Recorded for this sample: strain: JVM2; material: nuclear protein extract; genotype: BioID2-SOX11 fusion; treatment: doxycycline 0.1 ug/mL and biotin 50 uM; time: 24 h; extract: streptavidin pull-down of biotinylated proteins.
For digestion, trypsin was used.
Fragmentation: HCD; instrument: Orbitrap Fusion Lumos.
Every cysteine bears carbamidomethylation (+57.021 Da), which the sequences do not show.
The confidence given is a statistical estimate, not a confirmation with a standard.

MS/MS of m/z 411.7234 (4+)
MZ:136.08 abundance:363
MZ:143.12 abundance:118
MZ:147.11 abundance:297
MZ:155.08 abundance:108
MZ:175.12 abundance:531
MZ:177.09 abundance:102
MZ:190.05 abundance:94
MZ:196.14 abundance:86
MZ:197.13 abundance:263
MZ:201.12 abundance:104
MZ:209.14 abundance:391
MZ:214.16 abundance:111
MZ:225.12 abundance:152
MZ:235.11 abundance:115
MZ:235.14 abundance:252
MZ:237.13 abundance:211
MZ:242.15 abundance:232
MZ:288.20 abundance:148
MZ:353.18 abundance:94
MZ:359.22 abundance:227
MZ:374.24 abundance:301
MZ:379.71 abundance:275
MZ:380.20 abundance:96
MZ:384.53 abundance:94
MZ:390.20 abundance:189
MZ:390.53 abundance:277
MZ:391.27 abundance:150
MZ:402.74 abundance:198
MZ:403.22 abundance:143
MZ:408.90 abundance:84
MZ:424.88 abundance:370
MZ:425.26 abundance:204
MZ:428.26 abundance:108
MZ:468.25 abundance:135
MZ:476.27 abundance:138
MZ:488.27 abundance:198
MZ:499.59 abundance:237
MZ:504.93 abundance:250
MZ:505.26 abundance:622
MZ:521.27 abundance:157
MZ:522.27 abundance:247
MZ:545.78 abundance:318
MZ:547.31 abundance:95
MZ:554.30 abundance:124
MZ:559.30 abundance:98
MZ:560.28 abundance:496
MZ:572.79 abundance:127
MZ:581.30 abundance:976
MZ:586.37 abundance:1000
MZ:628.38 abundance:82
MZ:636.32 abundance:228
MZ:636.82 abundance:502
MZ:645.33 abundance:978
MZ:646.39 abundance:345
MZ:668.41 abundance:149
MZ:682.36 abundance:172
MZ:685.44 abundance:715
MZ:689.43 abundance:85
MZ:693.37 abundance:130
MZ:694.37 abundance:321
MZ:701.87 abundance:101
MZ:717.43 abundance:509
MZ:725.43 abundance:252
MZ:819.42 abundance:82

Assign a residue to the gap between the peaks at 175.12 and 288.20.
Delta = 113.08; match: leucine or isoleucine (L/I) (residue mass 113.08).

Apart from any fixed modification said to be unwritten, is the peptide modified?
No, there is none to report.

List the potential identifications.
1. LQLQADRHQEHIR (prob. 99%)

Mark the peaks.
175.12,y1
288.20,y2
425.26,y3
554.30,y4
682.36,y5
819.42,y6
488.27,y7++
545.78,y8++
581.30,y9++
645.33,y10++
701.87,y11++
468.25,y11+++
242.15,b2
572.79,y9-NH3++
636.32,y10-H2O++
636.82,y10-NH3++
225.12,b2-NH3
214.16,a2

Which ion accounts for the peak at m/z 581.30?
m/z 581.30 is y9++: the last 9 residues (ADRHQEHIR), charge 2+.